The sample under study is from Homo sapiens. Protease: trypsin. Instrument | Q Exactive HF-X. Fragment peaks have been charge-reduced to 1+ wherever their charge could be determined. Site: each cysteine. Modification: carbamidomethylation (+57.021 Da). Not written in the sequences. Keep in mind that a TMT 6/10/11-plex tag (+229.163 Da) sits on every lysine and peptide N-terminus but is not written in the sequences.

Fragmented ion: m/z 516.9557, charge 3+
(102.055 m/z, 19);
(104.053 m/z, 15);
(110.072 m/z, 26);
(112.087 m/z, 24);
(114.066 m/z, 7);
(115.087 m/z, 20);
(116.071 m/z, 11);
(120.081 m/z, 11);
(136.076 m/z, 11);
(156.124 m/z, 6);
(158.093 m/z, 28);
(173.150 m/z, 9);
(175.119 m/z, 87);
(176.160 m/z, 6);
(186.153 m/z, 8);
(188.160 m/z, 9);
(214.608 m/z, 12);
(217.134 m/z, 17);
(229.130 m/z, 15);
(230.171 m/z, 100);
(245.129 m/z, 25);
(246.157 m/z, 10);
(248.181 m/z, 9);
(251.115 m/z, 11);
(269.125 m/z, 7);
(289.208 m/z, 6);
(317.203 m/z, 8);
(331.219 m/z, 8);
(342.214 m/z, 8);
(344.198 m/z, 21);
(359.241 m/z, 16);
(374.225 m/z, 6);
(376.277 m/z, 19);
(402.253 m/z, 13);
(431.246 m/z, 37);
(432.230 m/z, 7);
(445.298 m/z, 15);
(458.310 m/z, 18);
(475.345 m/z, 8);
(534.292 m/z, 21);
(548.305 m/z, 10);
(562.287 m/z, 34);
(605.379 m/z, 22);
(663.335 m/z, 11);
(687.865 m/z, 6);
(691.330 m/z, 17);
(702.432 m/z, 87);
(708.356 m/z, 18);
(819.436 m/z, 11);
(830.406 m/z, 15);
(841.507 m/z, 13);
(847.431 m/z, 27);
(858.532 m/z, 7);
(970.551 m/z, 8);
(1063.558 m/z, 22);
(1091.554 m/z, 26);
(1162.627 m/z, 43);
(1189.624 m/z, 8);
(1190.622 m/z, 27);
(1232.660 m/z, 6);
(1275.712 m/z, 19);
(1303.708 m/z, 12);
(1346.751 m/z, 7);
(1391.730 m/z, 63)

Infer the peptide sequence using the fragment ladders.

Taking the precursor at m/z 516.9557 with its charge of 3+, we get a neutral mass of 1547.845 Da.

With water plus a proton (19.018) as the starting point, the y ladder from the C-terminus reads:
y1 175.119: +156.101 = R
y2 246.157: +71.038 = A
y3 359.241: +113.084 = L/I
y4 458.310: +99.069 = V
y5 605.379: +147.069 = F
y6 702.432: +97.053 = P
y7 858.532: +156.100 = R
y ion 1232.660: +374.128 = unidentified residues
Last y -> MH+ (whole peptide): 316.19 = S with the terminal +229.16

Start at 1.007 (a proton) and follow the b series from the N-terminus:
b1 317.203: +316.196 = S with the terminal +229.16
b2 374.225: +57.022 = G
b3 431.246: +57.021 = G
b4 562.287: +131.041 = M
b5 691.330: +129.043 = E
b6 847.431: +156.101 = R
b8 1091.554: +244.123 = a gap (could be F + P, or L/I + M, in either order)
b9 1190.622: +99.068 = V
b10 1303.708: +113.086 = L/I
The gap from the last b ion to the whole peptide (MH+, less water) is 227.13, which corresponds to a gap (could be A + R, or L/I + N, or Q + V, in either order)

Spectrum assigned to SGGMERPFVLAR (calc. 1547.845 Da). The masses do not tell L from I, so that choice is not read from the ladders.

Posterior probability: 99%
What each peak is:
102.055,imm(E)
104.053,imm(M)
112.087,imm(R-NH3)
120.081,imm(F)
158.093,y1-NH3
175.119,y1
217.134,internal PF-CO
229.130,y2-NH3
230.171,whole tag
245.129,internal PF
246.157,y2
289.208,a1
317.203,b1
342.214,y3-NH3
344.198,internal PFV
359.241,y3
374.225,b2
431.246,b3
458.310,y4
534.292,a4
562.287,b4
605.379,y5
663.335,a5
691.330,b5
702.432,y6
819.436,a6
830.406,b6-NH3
841.507,y7-NH3
847.431,b6
858.532,y7
970.551,y8-NH3
1063.558,a8
1091.554,b8
1162.627,a9
1190.622,b9
1232.660,y11
1275.712,a10
1303.708,b10